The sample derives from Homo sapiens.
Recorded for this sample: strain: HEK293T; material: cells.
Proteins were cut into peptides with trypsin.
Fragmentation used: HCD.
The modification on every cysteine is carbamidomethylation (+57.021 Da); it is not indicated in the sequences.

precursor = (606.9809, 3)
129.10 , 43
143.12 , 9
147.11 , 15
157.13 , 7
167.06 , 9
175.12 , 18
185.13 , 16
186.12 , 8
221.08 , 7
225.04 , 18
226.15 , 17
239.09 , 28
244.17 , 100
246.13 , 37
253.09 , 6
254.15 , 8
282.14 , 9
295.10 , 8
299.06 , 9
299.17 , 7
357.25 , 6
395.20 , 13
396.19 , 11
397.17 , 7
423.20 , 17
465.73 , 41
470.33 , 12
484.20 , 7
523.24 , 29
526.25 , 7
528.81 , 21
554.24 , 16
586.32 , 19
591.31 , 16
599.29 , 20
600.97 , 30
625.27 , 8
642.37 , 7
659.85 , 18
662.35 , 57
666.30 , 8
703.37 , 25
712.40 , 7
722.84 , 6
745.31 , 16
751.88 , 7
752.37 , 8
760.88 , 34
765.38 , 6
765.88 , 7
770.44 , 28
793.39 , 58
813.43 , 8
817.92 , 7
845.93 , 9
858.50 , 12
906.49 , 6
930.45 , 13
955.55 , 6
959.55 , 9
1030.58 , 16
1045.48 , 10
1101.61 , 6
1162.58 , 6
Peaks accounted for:
129.10 → y1-H2O
147.11 → y1
226.15 → y2-H2O
244.17 → y2
282.14 → b3-NH3
299.17 → b3
357.25 → y3
396.19 → b4-H2O
397.17 → b4-NH3
470.33 → y4
484.20 → b5-NH3
528.81 → y11 2+
586.32 → y12 2+
600.97 → precursor-H2O 3+
642.37 → y6
659.85 → y13 2+
666.30 → b14-H2O 2+
703.37 → y14 2+
722.84 → b15-H2O 2+
745.31 → b7-H2O
751.88 → y15-H2O 2+
752.37 → y15-NH3 2+
760.88 → y15 2+
770.44 → y8
845.93 → y17 2+
955.55 → y10
Ranked matches:
1. QGLDSFDTGKGAGDLLPK: almost certain
Calculated monoisotopic mass: 1817.9159 Da
Explained intensity: 45%
Protein match: Elongin-A (ELOA, Q14241)
Measured neutral mass: 1817.921 Da
Order not fixed by the main ion series: G2-L3, G9-K10, G11-A12, G13-D14